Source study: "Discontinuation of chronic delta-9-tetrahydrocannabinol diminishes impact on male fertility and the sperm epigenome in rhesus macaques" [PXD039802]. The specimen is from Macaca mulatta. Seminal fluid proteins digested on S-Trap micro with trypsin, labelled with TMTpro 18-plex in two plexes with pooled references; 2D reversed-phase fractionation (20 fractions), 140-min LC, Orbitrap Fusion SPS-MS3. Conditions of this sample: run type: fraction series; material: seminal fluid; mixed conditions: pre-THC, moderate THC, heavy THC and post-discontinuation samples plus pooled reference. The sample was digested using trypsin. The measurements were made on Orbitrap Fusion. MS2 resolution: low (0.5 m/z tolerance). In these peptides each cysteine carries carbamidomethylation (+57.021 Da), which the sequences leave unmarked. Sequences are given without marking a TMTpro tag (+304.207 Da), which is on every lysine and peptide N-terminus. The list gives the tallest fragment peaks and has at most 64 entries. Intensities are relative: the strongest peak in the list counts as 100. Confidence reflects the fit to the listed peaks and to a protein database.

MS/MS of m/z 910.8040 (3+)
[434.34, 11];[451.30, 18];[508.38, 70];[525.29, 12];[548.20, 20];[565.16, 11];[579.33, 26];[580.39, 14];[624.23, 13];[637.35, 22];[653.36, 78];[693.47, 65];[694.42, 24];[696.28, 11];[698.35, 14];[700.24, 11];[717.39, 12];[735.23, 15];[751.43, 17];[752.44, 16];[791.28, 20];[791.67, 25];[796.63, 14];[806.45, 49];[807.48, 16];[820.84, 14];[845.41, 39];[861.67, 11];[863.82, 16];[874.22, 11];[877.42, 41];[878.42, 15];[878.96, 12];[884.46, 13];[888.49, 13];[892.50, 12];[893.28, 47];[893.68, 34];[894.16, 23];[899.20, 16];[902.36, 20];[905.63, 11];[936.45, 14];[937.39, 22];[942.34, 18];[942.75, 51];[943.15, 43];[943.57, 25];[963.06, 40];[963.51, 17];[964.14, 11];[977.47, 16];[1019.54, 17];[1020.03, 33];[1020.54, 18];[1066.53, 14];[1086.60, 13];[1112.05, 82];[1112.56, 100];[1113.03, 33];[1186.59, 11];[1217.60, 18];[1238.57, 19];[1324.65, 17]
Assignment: SSTINEEDGSSEEGVVINAGK
Estimated confidence: secure, 99%
PTMs: only the fixed ones
Calculated monoisotopic mass: 2729.3852 Da
Cleavages seen: 6 of 20
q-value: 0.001
From protein: Chromosome 1 C1orf56 homolog (C1H1orf56, G7MDJ1)
Organism: Macaca mulatta
Precursor neutral mass: 2729.390 Da
Order taken from the database: S1-E6, E7-S10, S11-V15, I17-N18, G20-K21
Fragment matches: b19++ 1112.05; y2 508.38; y4 or b4 693.47; y5 806.45; y3 579.33; y1 or a2 451.30; y17++ or b17++ 1019.54; b10 1324.65; b6 936.45; y1-NH3 434.34; y6 905.63